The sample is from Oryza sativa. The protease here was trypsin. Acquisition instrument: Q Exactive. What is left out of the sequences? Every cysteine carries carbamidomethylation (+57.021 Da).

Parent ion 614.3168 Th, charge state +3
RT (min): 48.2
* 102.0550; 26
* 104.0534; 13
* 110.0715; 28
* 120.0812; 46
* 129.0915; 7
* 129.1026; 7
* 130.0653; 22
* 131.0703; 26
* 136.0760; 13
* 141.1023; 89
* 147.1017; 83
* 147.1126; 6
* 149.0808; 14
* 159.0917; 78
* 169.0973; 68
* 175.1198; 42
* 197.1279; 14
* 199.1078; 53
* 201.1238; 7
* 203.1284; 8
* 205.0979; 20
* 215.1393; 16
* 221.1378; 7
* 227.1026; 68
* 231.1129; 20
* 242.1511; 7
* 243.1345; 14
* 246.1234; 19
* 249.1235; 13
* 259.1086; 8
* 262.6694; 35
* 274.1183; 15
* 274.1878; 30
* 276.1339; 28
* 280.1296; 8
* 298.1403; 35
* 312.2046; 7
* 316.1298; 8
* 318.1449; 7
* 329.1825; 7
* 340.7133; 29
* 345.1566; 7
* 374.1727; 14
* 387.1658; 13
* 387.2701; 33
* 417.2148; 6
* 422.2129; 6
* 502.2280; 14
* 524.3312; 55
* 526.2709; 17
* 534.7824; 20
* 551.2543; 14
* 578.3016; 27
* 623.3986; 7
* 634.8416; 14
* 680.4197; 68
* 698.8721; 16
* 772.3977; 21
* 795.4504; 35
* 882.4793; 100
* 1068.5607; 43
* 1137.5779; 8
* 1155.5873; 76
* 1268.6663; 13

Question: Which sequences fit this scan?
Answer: APEFGALSWSDGVHIVR 0.99

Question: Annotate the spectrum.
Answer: immonium E = 102.0550; immonium H = 110.0715; immonium F = 120.0812; a2 = 141.1023; immonium W = 159.0917; b2 = 169.0973; y1 = 175.1198; internal PE-CO = 199.1078; internal LS = 201.1238; internal FG = 205.0979; internal PE = 227.1026; internal GAL = 242.1511; internal SW-CO = 246.1234; y4^2 = 262.6694; internal SW = 274.1183; y2 = 274.1878; internal FGA = 276.1339; b3-H2O = 280.1296; b3 = 298.1403; y5^2 = 312.2046; internal GALS = 329.1825; y6^2 = 340.7133; internal PEF = 374.1727; y3 = 387.2701; b5 = 502.2280; y4 = 524.3312; y9-NH3^2 = 526.2709; y9^2 = 534.7824; y10^2 = 578.3016; y5 = 623.3986; y11^2 = 634.8416; y6 = 680.4197; y13^2 = 698.8721; y14^2 = 772.3977; y7 = 795.4504; y8 = 882.4793; y9 = 1068.5607; y10-H2O = 1137.5779; y10 = 1155.5873; y11 = 1268.6663